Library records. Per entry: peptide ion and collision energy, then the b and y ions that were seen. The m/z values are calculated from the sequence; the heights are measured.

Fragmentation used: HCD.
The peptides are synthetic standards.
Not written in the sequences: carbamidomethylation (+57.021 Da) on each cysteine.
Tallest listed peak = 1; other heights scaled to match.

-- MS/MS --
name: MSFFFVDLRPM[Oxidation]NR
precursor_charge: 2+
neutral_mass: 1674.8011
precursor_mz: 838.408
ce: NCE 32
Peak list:
175.119=0.29 "y1"
219.080=0.13 "b2"
289.162=0.08 "y2"
366.148=0.26 "b3"
401.721=1.00 "y6^2"
513.217=0.12 "b4"
533.250=0.19 "y4"
655.837=0.04 "y10^2"
660.285=0.05 "b5"
689.351=0.01 "y5"
729.372=0.02 "y11^2"
759.353=0.04 "b6"
772.888=0.02 "y12^2"
802.435=0.15 "y6"
874.380=0.15 "b7"
917.462=0.01 "y7"
1143.566=0.15 "b9"
1501.697=0.02 "b12"

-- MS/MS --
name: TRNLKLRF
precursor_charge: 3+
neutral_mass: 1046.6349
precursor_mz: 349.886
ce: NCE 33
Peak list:
166.086=0.03 "y1"
258.156=0.27 "b2"
282.187=0.03 "y4^2"
322.187=0.15 "y2"
338.729=0.02 "y5^2"
363.735=0.02 "b6^2"
372.199=0.83 "b3"
435.271=1.00 "y3"
473.801=0.03 "y7^2"
485.283=0.18 "b4"
563.366=0.32 "y4"
613.378=0.04 "b5"
676.450=0.02 "y5"

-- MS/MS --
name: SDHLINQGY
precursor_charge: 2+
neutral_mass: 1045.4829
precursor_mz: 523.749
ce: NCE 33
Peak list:
182.081=1.00 "y1"
239.103=0.45 "y2"
340.125=0.15 "b3"
340.672=0.07 "b6^2"
367.161=0.02 "y3"
404.701=0.04 "b7^2"
433.212=0.04 "b8^2"
453.209=0.37 "b4"
481.204=0.03 "y4"
566.293=0.30 "b5"
680.336=0.37 "b6"
808.395=0.17 "b7"
865.416=0.22 "b8"

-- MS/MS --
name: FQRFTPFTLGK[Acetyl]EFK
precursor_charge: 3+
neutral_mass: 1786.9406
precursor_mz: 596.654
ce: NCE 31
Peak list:
147.113=0.08 "y1"
276.134=0.02 "b2"
294.181=0.16 "y2"
340.679=0.04 "b5^2"
382.221=0.06 "y6^2"
389.206=0.21 "b6^2"
423.224=0.09 "y3"
432.235=0.06 "b3"
462.740=0.05 "b7^2"
513.264=0.09 "b8^2"
554.805=0.07 "y9^2"
579.304=0.04 "b4"
593.329=0.10 "y4"
650.351=1.00 "y5"
680.352=0.50 "b5"
747.891=0.01 "b12^2"
756.914=0.03 "y12^2"
763.435=0.51 "y6"
777.404=0.05 "b6"
820.943=0.01 "y13^2"
821.425=0.01 "b13^2"
864.483=0.55 "y7"
924.473=0.23 "b7"
1011.551=0.13 "y8"
1025.520=0.16 "b8"
1108.604=0.09 "y9"

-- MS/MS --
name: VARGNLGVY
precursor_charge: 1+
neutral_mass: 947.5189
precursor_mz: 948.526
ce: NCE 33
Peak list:
171.113=0.08 "b2"
327.214=1.00 "b3"
384.235=0.25 "b4"
498.278=0.27 "b5"
611.362=0.12 "b6"
668.384=0.28 "b7"
767.452=0.68 "b8"
778.421=0.20 "y7"
849.458=0.11 "y8"

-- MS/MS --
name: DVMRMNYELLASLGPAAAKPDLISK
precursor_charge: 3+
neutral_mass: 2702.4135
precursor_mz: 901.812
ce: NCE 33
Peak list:
147.113=0.15 "y1"
215.103=0.08 "b2"
234.145=0.32 "y2"
460.313=0.10 "y4"
520.220=0.24 "b8^2"
555.830=0.28 "y11^2"
576.762=0.31 "b9^2"
584.340=0.30 "y12^2"
633.305=0.10 "b10^2"
640.882=0.06 "y13^2"
672.393=0.69 "y6"
747.328=0.08 "b6"
800.488=0.20 "y7"
871.525=0.20 "y8"
910.391=0.10 "b7"
942.562=0.19 "y9"
1013.599=0.11 "y10"
1039.434=0.67 "b8"
1110.652=0.37 "y11"
1122.561=0.08 "b21^2"
1152.518=1.00 "b9"
1167.673=0.50 "y12"
1265.602=0.25 "b10"
1336.639=0.19 "b11"
1367.789=0.10 "y14"
1423.671=0.18 "b12"
1438.826=0.07 "y15"
1536.755=0.12 "b13"
1593.776=0.22 "b14"

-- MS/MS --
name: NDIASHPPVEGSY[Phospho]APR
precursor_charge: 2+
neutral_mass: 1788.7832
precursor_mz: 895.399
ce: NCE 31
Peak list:
175.119=0.02 "y1"
230.077=0.07 "b2"
272.172=0.02 "y2"
343.161=0.13 "b3"
343.209=0.02 "y3"
414.198=0.06 "b4"
501.230=0.05 "b5"
528.232=0.01 "y9^2"
576.758=0.39 "y10^2"
638.289=0.19 "b6"
645.287=0.13 "y11^2"
688.803=0.09 "y12^2"
724.322=0.08 "y13^2"
730.292=0.14 "y6"
735.342=0.01 "b7"
780.864=0.17 "y14^2"
838.377=0.01 "y15^2"
859.335=0.03 "y7"
931.463=0.02 "b9"
958.403=0.06 "y8"
1055.456=0.23 "y9"
1060.506=0.02 "b10"
1152.509=1.00 "y10"
1289.567=0.02 "y11"
1376.599=0.03 "y12"
1447.637=0.02 "y13"
1518.626=0.01 "b14"

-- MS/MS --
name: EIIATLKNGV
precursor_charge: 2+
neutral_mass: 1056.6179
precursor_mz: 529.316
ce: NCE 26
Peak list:
118.086=0.05 "y1"
175.108=0.05 "y2"
243.134=0.72 "b2"
289.151=0.05 "y3"
316.192=0.02 "y6^2"
351.711=0.02 "y7^2"
356.218=0.17 "b3"
408.253=0.09 "y8^2"
417.246=0.28 "y4"
427.255=0.06 "b4"
470.777=0.02 "b9^2"
528.303=0.07 "b5"
530.330=0.34 "y5"
631.377=0.75 "y6"
641.387=0.05 "b6"
702.414=1.00 "y7"
815.499=0.75 "y8"
883.525=0.02 "b8"
940.546=0.03 "b9"

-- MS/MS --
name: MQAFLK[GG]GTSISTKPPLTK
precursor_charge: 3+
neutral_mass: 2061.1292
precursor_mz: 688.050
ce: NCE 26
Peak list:
147.113=0.08 "y1"
260.106=0.41 "b2"
331.143=0.22 "b3"
436.266=0.05 "y8^2"
458.297=0.03 "y4"
478.212=0.04 "b4"
555.350=0.26 "y5"
591.296=0.03 "b5"
615.359=0.22 "y12^2"
736.428=0.25 "y13^2"
792.970=0.23 "y14^2"
833.434=0.05 "b6"
866.504=0.35 "y15^2"
871.525=0.15 "y8"
902.022=1.00 "y16^2"
966.052=0.09 "y17^2"
984.609=0.05 "y9"
1071.641=0.07 "y10"
1229.710=0.08 "y12"

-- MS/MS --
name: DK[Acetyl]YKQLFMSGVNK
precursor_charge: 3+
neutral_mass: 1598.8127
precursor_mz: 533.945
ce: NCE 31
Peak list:
147.113=0.06 "y1"
252.642=0.02 "y5^2"
261.156=0.44 "y2"
286.140=0.36 "b2"
289.153=0.01 "b4^2"
318.163=0.04 "y6^2"
353.182=0.08 "b5^2"
360.224=0.08 "y3"
391.697=0.02 "y7^2"
409.724=0.08 "b6^2"
417.246=0.28 "y4"
449.203=0.24 "b3"
483.258=0.04 "b7^2"
504.278=1.00 "y5"
576.316=0.07 "y10^2"
577.298=0.16 "b4"
635.318=0.98 "y6"
657.847=0.10 "y11^2"
705.357=0.54 "b5"
782.387=0.47 "y7"
818.441=0.47 "b6"
895.471=0.11 "y8"
965.509=0.15 "b7"
1023.529=0.07 "y9"

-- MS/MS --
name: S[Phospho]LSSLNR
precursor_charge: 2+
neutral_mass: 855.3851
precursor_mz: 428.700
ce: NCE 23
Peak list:
175.119=0.06 "y1"
281.090=0.22 "b2"
288.659=0.02 "y5^2"
289.162=0.15 "y2"
368.122=0.08 "b3"
402.246=0.25 "y3"
489.278=0.50 "y4"
576.310=1.00 "y5"
689.394=0.02 "y6"

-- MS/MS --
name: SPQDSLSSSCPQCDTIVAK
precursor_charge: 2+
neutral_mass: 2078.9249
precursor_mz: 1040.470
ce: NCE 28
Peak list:
147.113=0.10 "y1"
185.092=0.06 "b2"
218.150=0.31 "y2"
313.151=0.05 "b3"
317.218=0.33 "y3"
428.178=0.31 "b4"
430.302=0.09 "y4"
515.210=0.22 "b5"
531.350=0.15 "y5"
628.294=0.28 "b6"
646.377=0.08 "y6"
715.326=0.24 "b7"
802.358=0.08 "b8"
806.408=0.10 "y7"
889.390=0.09 "b9"
934.466=0.02 "y8"
948.427=0.09 "y17^2"
996.954=0.14 "y18^2"
1031.519=1.00 "y9"
1049.420=0.22 "b10"
1191.550=0.31 "y10"
1274.532=0.04 "b12"
1278.582=0.30 "y11"
1365.614=0.34 "y12"
1452.646=0.42 "y13"
1549.589=0.02 "b14"
1565.730=0.08 "y14"
1652.762=0.05 "y15"
1763.721=0.02 "b16"
1767.789=0.03 "y16"
1862.790=0.02 "b17"

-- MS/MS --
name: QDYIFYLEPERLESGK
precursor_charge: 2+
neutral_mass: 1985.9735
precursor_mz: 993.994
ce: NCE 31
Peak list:
147.113=0.05 "y1"
204.134=0.09 "y2"
244.093=0.24 "b2"
291.166=0.20 "y3"
407.156=0.73 "b3"
420.209=0.03 "y4"
520.240=0.24 "b4"
533.293=0.02 "y5"
660.843=0.08 "y11^2"
667.309=0.12 "b5"
689.394=0.06 "y6"
734.378=0.15 "y12^2"
790.920=0.07 "y13^2"
818.437=0.02 "y7"
830.372=0.09 "b6"
872.451=0.39 "y14^2"
915.489=1.00 "y8"
920.941=0.07 "b15^2"
929.965=0.06 "y15^2"
943.456=0.03 "b7"
1044.532=0.63 "y9"
1072.499=0.03 "b8"
1157.616=0.68 "y10"
1320.679=0.63 "y11"
1467.748=0.78 "y12"
1580.832=0.14 "y13"
1696.822=0.06 "b13"